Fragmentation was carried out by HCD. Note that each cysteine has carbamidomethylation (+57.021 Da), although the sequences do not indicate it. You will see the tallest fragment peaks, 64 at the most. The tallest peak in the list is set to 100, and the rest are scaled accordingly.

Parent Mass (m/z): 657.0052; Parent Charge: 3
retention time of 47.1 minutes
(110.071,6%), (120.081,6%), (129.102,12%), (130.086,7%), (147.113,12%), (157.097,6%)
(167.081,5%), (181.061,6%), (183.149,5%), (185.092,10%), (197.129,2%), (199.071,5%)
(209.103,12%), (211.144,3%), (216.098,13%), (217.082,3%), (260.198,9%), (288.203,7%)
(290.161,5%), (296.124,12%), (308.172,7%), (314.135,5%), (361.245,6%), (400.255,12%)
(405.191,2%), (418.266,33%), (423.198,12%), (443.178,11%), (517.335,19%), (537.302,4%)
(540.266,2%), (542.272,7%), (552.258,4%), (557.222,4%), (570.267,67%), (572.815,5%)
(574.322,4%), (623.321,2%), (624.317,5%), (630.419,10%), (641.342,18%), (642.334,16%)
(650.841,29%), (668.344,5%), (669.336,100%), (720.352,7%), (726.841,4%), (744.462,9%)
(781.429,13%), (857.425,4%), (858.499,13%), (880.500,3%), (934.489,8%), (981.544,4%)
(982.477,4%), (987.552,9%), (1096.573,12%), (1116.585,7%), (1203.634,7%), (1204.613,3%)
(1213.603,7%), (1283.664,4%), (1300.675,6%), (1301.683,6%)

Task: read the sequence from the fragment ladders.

The precursor ion (m/z 657.0052, charge 3+) has a neutral mass of 1967.994 Da.

We read the y series from the C-terminus, starting from water plus a proton (19.018):
y1 147.113: +128.095 = K
y2 260.198: +113.085 = L/I
y3 361.245: +101.047 = T
y4 418.266: +57.021 = G
y5 517.335: +99.069 = V
y6 630.419: +113.084 = L/I
y7 744.462: +114.043 = N
y8 858.499: +114.037 = N
y9 987.552: +129.053 = E
y10 1116.585: +129.033 = E
y12 1300.675: +184.090 = perhaps P + S (order unknown)
MH+ - last y ion: 668.33 = a gap (residues unknown)

b ions in order from the N-terminus, measured from a proton (1.007):
b2 209.103: +208.096 = perhaps A + H (order unknown)
b3 308.172: +99.069 = V
b4 423.198: +115.026 = D
b5 570.267: +147.069 = F
b6 669.336: +99.069 = V

That gives [208.096]VDFV[184.090]EENNLVGTLK; these steps do not settle the rest. L is written for L/I.

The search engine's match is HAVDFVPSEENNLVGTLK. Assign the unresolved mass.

HA accounts for the 208.096 gap (calc. 208.096).
PS accounts for the 184.090 gap (calc. 184.085).
The peptide's calculated mass is 1967.995 Da.

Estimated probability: 99%
Assigned peaks: 147.113 = y1, 260.198 = y2, 361.245 = y3, 418.266 = y4, 517.335 = y5, 630.419 = y6, 744.462 = y7, 858.499 = y8, 987.552 = y9, 1116.585 = y10, 1300.675 = y12, 650.841 = y12^2, 209.103 = b2, 308.172 = b3, 423.198 = b4, 570.267 = b5, 669.336 = b6, 726.841 = b13^2, 129.102 = y1-H2O, 130.086 = y1-NH3, 400.255 = y4-H2O, 290.161 = b3-H2O, 405.191 = b4-H2O, 552.258 = b5-H2O, 542.272 = a5, 641.342 = a6, 157.097 = int VG, 167.081 = int PS-H2O, 185.092 = int PS, 197.129 = int VP, 199.071 = int SE-H2O, 217.082 = int SE, 296.124 = int PSE-H2O, 314.135 = int PSE, 443.178 = int PSEE, 557.222 = int PSEEN, 110.071 = Imm-H, 120.081 = Imm-F, 1301.683 = y12 M+1